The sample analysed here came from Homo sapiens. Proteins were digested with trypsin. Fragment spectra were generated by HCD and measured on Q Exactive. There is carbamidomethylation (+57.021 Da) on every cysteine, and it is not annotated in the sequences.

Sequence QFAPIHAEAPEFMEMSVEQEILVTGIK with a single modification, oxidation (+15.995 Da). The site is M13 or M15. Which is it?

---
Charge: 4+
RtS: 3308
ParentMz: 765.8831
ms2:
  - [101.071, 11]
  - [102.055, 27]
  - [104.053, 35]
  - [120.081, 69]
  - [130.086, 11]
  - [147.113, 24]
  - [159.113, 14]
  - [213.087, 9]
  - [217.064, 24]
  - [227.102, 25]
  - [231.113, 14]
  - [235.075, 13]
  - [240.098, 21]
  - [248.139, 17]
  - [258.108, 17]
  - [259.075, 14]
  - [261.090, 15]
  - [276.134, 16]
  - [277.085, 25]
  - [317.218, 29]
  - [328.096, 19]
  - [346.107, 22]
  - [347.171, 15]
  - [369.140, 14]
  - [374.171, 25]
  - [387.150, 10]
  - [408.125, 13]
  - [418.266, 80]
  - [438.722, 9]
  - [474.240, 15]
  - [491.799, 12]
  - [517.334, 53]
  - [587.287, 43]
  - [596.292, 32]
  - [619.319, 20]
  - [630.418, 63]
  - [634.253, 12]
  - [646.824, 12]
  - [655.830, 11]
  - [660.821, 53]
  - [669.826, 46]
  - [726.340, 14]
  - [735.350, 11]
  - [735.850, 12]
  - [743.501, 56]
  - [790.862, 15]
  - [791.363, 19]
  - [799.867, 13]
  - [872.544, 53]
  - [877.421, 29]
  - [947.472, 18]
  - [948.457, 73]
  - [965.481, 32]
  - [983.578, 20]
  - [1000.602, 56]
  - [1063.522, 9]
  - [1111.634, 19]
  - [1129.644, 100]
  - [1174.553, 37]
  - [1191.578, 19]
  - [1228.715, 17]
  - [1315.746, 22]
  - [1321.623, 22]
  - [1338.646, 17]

For b13^2+ at 735.350 and b14^2+ at 799.867, M15 gives a match and placement on M13 gives none. Localized to M15: QFAPIHAEAPEFMEM(+15.99)SVEQEILVTGIK.

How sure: 0.90
Not ruled out: QFAPIHAEAPEFM(+15.99)EMSVEQEILVTGIK, probability 0.05
Annotation (first sequence): 101.071 a1 | 102.055 imm(E) | 104.053 imm(M) | 120.081 imm(F) | 130.086 y1-NH3 | 147.113 y1 | 159.113 y3^2+ | 217.064 int(M(+15.99)S-H2O) | 227.102 int(PE) | 235.075 int(M(+15.99)S) | 240.098 int(EQ-H2O) | 248.139 a2 | 258.108 int(EQ) | 259.075 int(EM(+15.99)-H2O) | 261.090 int(ME) | 276.134 b2 | 277.085 int(EM(+15.99)) | 317.218 y3 | 347.171 b3 | 369.140 int(EQE-H2O) | 374.171 int(PEF) | 387.150 int(EQE) | 408.125 int(MEM(+15.99)) | 418.266 y4 | 438.722 b8-H2O^2+ | 474.240 b9-H2O^2+ | 491.799 y9-H2O^2+ | 517.334 y5 | 587.287 b11-H2O^2+ | 596.292 b11^2+ | 619.319 int(PIHAEA) | 630.418 y6 | 634.253 int(PEFME) | 660.821 b12-H2O^2+ | 669.826 b12^2+ | 726.340 b13-H2O^2+ | 735.350 b13^2+ | 735.850 b13^2+ isotope | 743.501 y7 | 790.862 b14-H2O^2+ | 791.363 b14-H2O^2+ isotope | 799.867 b14^2+ | 872.544 y8 | 877.421 b8-NH3 | 947.472 b9-H2O | 948.457 b9-NH3 | 965.481 b9 | 983.578 y9-NH3 | 1000.602 y9 | 1111.634 y10-H2O | 1129.644 y10 | 1174.553 b11-NH3 | 1191.578 b11 | 1228.715 y11 | 1315.746 y12 | 1321.623 b12-NH3 | 1338.646 b12